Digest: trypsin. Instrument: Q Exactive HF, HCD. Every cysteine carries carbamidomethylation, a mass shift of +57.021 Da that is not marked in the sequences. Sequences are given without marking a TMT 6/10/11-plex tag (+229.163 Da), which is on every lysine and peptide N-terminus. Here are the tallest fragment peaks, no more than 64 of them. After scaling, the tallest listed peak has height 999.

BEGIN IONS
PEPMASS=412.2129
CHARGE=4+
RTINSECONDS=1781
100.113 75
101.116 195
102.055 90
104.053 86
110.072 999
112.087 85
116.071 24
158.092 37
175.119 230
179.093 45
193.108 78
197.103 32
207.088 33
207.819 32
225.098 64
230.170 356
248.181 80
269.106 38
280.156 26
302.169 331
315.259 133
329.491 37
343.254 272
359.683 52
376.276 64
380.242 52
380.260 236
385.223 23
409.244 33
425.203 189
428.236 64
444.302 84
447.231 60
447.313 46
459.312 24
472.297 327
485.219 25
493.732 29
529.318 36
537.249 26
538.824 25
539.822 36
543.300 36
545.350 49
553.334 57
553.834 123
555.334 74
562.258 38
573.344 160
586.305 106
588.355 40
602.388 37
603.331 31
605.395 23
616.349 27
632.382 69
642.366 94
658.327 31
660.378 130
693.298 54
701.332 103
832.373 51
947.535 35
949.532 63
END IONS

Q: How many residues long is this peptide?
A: Peptide length = 12 residues.

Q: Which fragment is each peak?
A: 175.119 -> y1 | 603.331 -> y5 | 302.169 -> y5++ | 359.683 -> y6++ | 425.203 -> y7++ | 493.732 -> y8++ | 329.491 -> y8+++ | 537.249 -> y9++ | 343.254 -> b1 | 472.297 -> b2 | 573.344 -> b3 | 660.378 -> b4 | 158.092 -> y1-NH3 | 428.236 -> y3-NH3 | 586.305 -> y5-NH3 | 701.332 -> y6-NH3 | 832.373 -> y7-NH3 | 485.219 -> y8-NH3++ | 555.334 -> b3-H2O | 642.366 -> b4-H2O | 315.259 -> a1 | 444.302 -> a2 | 545.350 -> a3 | 632.382 -> a4 | 197.103 -> int(SH-CO) | 207.088 -> int(SH-H2O) | 225.098 -> int(SH) | 269.106 -> int(HM) | 102.055 -> E immonium | 104.053 -> M immonium | 110.072 -> H immonium | 112.087 -> R-NH3 immonium | 230.170 -> tag ion

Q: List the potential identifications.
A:
1) IETSHMDGTNRR | 0.99